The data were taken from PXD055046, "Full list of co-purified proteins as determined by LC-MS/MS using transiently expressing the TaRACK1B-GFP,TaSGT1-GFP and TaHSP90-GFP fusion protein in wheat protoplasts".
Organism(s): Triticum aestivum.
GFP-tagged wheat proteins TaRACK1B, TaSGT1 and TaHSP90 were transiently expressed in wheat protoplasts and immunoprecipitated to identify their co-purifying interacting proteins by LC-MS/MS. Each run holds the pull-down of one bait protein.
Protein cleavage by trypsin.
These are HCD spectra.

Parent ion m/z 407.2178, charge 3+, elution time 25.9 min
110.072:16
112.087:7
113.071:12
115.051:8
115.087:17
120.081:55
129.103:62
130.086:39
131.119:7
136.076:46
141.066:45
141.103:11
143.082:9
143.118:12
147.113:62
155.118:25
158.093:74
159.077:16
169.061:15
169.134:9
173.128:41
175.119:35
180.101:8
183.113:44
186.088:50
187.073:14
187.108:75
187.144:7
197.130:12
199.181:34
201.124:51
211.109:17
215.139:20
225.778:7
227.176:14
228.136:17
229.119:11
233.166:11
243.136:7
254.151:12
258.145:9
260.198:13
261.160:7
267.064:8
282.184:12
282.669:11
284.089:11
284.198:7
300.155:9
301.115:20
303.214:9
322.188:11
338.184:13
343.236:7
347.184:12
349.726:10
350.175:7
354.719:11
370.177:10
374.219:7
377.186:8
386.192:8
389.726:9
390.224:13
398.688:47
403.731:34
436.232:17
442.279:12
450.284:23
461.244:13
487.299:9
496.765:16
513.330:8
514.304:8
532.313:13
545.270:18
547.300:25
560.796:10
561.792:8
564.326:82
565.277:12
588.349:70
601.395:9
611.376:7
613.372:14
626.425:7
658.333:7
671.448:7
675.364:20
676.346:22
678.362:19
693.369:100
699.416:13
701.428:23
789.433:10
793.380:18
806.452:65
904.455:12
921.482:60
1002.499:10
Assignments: 147.113 = y1 +K | 303.214 = y2 +R | 450.284 = y3 +F | 564.326 = y4 +N | 282.669 = y4 2+ | 693.369 = y5 +E | 806.452 = y6 +L | 403.731 = y6 2+ | 921.482 = y7 +D | 461.244 = y7 2+ | 496.765 = y8 2+ +A | 228.136 = b2 +LN | 129.103 = y1-H2O | 130.086 = y1-NH3 | 547.300 = y4-NH3 | 675.364 = y5-H2O | 676.346 = y5-NH3 | 338.184 = y5-H2O 2+ | 789.433 = y6-NH3 | 904.455 = y7-NH3 | 545.270 = y9-NH3 2+ | 211.109 = b2-NH3 | 300.155 = internal ADL | 301.115 = internal NAD | 112.087 = imm R-NH3 | 120.081 = imm F
Plausible peptides: {"LNADLENFRK": 0.99}
Mods: none
Mass error: -3.4 ppm
Cleavages seen: 8 of 9
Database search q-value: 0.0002
Observed mass: 1218.632 Da
Residues whose order the peaks leave open: L1-N2